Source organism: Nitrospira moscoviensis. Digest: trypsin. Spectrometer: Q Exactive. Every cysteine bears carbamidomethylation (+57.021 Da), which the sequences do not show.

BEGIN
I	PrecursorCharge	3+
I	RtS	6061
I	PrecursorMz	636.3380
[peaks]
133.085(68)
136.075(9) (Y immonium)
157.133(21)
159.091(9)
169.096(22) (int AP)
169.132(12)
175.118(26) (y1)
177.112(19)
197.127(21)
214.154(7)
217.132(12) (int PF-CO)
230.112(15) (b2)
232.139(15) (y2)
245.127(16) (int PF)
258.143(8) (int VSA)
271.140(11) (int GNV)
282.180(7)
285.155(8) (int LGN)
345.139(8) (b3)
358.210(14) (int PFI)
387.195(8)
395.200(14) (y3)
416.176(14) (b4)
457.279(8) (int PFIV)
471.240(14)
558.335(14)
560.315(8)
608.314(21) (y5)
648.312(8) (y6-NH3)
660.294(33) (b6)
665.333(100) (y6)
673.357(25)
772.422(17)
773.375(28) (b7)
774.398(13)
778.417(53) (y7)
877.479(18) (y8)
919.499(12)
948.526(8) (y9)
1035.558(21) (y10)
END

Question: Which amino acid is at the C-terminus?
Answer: The residue is arginine (R).

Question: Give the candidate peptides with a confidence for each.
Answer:
- TQDAPFIVSAVLGNVYGR: 99%

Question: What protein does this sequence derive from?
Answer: Aminopeptidase (NITMOv2_0271, A0A0K2G701), residues 799 to 816.

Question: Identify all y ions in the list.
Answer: y1, y2, y3, y5, y6, y7, y8, y9 and y10.